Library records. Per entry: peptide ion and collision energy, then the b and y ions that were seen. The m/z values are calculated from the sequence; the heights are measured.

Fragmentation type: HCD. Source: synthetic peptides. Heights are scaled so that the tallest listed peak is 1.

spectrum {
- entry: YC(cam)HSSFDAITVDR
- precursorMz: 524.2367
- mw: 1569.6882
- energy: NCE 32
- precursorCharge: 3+
#Ion m/z;intensity;Annotation
175.119;0.150;y1
245.635;0.030;y4(2+)
290.146;0.070;y2
302.177;0.020;y5(2+)
389.214;0.190;y3
449.163;0.110;b7(2+)
461.160;0.040;b3
484.682;0.040;b8(2+)
490.262;1.000;y4
548.192;0.030;b4
603.346;0.200;y5
635.224;0.040;b5
674.383;0.090;y6
782.293;0.030;b6
789.410;0.050;y7
897.320;0.120;b7
968.357;0.270;b8
1081.441;0.010;b9
}

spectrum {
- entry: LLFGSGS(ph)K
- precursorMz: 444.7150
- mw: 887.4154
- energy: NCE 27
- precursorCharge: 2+
#Ion m/z;intensity;Annotation
147.113;0.270;y1
227.175;0.640;b2
314.111;0.030;y2
331.631;0.030;y6(2+)
374.244;0.020;b3
388.173;0.010;y7(2+)
458.165;0.030;y4
515.186;0.210;y5
662.255;1.000;y6
775.339;0.150;y7
}

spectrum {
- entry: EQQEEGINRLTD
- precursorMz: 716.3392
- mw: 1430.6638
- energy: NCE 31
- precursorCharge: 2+
#Ion m/z;intensity;Annotation
134.045;0.020;y1
235.092;0.180;y2
258.108;0.440;b2
348.177;0.020;y3
386.167;0.080;b3
504.278;0.130;y4
515.210;0.030;b4
542.755;0.020;b9(2+)
587.789;0.020;y10(2+)
618.321;0.500;y5
644.252;0.010;b5
701.274;0.020;b6
731.405;0.140;y6
788.426;1.000;y7
917.469;0.740;y8
1046.511;0.640;y9
1084.502;0.060;b9
1174.570;0.470;y10
1197.586;0.040;b10
}

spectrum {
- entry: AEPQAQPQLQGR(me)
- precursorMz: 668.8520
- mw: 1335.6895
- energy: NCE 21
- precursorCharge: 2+
#Ion m/z;intensity;Annotation
426.198;0.010;b4
497.235;0.030;b5
568.812;1.000;y10(2+)
625.294;0.080;b6
712.410;0.140;y6
840.469;0.040;y7
911.506;0.030;y8
1136.617;0.010;y10
}

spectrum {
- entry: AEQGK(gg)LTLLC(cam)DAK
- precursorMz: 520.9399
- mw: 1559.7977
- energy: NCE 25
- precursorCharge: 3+
#Ion m/z;intensity;Annotation
147.113;0.230;y1
201.087;0.520;b2
218.150;0.240;y2
329.146;0.090;b3
360.191;0.120;y6(2+)
371.198;0.160;b6(2+)
410.715;0.070;y7(2+)
421.722;0.130;b7(2+)
478.264;0.130;b8(2+)
493.208;0.520;y4
606.292;1.000;y5
616.837;0.350;y10(2+)
628.305;0.200;b5
680.866;0.450;y11(2+)
719.376;0.760;y6
741.389;0.170;b6
820.423;0.530;y7
842.437;0.140;b7
933.507;0.220;y8
955.521;0.130;b8
}